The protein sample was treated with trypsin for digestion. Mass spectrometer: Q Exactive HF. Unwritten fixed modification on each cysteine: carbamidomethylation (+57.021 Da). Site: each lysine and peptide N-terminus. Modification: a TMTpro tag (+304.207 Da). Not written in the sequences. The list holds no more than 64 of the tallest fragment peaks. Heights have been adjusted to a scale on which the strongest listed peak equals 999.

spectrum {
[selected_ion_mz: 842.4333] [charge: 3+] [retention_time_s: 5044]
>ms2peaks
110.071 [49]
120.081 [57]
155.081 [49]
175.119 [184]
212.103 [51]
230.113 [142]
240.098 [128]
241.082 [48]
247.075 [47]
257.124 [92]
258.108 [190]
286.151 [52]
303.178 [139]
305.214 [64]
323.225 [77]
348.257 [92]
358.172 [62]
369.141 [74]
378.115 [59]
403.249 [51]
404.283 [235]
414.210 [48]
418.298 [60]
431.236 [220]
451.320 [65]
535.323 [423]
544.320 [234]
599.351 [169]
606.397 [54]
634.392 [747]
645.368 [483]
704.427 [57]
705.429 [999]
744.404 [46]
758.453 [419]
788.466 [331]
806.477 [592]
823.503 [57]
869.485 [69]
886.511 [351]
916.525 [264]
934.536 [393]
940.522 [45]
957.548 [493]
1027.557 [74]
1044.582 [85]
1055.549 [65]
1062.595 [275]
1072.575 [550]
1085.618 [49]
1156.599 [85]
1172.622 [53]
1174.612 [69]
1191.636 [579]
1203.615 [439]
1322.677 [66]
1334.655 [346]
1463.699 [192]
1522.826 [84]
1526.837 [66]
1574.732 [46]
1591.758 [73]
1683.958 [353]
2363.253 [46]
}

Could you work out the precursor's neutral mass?
2524.278 Da, calculated as (m/z − 1.00728) × 3.

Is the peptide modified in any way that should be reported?
Nope.

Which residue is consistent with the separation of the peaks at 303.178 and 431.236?
The step is 128.058; glutamine (Q) has residue mass 128.059 and matches it.

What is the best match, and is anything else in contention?
VMVATQQEMMDAQLTLQQR (high, 99%)

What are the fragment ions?
175.119 is y1 | 212.103 is int. TQ-H2O | 230.113 is int. TQ | 240.098 is int. QE-H2O | 247.075 is int. MD | 257.124 is int. QQ | 258.108 is int. QE | 286.151 is y2-NH3 | 303.178 is y2 | 305.214 is intact tag | 358.172 is int. TQQ | 378.115 is int. MMD | 404.283 is b1 | 414.210 is y3-NH3 | 431.236 is y3 | 535.323 is b2 | 544.320 is y4 | 606.397 is a3 | 634.392 is b3 | 645.368 is y5 | 705.429 is b4 | 758.453 is y6 | 788.466 is b5-H2O | 806.477 is b5 | 869.485 is y7-NH3 | 886.511 is y7 | 916.525 is b6-H2O | 934.536 is b6 | 940.522 is y8-NH3 | 957.548 is y8 | 1044.582 is b7-H2O | 1055.549 is y9-NH3 | 1062.595 is b7 | 1072.575 is y9 | 1174.612 is b8-NH3 | 1191.636 is b8 | 1203.615 is y10 | 1322.677 is b9 | 1334.655 is y11 | 1463.699 is y12 | 1574.732 is y13-NH3 | 1591.758 is y13